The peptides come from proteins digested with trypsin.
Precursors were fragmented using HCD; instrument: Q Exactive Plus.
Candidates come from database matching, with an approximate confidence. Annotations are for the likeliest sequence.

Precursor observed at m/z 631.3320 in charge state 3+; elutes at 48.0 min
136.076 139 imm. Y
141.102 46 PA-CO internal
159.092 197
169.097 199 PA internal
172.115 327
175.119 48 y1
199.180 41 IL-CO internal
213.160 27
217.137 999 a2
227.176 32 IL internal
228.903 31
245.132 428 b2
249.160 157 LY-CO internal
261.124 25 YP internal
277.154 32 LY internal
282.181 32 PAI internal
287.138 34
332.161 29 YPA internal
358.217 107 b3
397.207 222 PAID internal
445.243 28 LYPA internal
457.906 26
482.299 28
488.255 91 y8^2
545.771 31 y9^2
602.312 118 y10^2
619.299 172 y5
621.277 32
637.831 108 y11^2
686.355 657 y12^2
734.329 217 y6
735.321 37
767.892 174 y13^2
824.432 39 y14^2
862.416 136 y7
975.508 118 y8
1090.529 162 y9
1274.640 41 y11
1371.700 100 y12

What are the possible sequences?
MILYPAIDLKDGQC(cam)VR (confidence 0.99)